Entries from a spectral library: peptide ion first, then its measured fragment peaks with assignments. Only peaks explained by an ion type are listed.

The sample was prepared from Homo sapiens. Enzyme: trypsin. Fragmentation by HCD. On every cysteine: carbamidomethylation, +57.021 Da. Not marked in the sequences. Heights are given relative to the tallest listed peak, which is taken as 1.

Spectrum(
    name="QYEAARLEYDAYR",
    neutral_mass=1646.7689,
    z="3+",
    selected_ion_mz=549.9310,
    mass=[101.071,102.055,112.087,136.076,158.092,175.119,254.113,264.134,274.117,321.156,338.181,409.219,524.245,543.927,544.259,578.787,611.282,611.777,614.308,669.824,678.828,687.305,760.362,816.345,929.439],
    ab=[0.10,0.22,0.03,1.00,0.14,0.58,0.03,0.03,0.03,0.11,0.08,0.32,0.03,0.08,0.12,0.04,0.03,0.04,0.18,0.09,0.25,0.11,0.04,0.06,0.07],
    ann=["a1","imm. E","imm. R-NH3","imm. Y","y1-NH3","y1","y4-NH3(2+)","a2","b2-H2O","y2-NH3","y2","y3","y4","prec-H2O(3+)","prec-NH3(3+)","y9(2+)","b10-H2O(2+)","b10-NH3(2+)","y10(2+)","y11-H2O(2+)","y11(2+)","y5","y12(2+)","y6","y7"]
)
Match probability: 99%

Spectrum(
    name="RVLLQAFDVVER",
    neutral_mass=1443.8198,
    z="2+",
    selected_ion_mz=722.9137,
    mass=[101.071,102.055,112.087,120.081,157.108,158.092,175.119,239.150,287.134,304.161,334.140,386.204,502.298,610.402,681.443,714.404,835.434,926.514,943.535,963.491,1042.607,1076.566,1189.652,1242.724,1270.726,1271.712,1288.728],
    ab=[0.13,0.25,0.14,1.00,0.13,0.14,0.81,0.11,0.11,0.06,0.05,0.05,0.57,0.07,0.08,0.45,0.10,0.17,0.64,0.08,0.13,0.09,0.11,0.07,0.09,0.07,0.11],
    ann=["imm. Q","imm. E","imm. R-NH3","imm. F","y1-H2O","y1-NH3","y1","b2-NH3","y2-NH3","y2","int. AFD","y3-NH3","y4","b5","b6","prec-NH3(2+)","y7","b8-NH3","b8","y8","b9","y9","y10","a11","b11","y11-NH3","y11"]
)
Match probability: 99%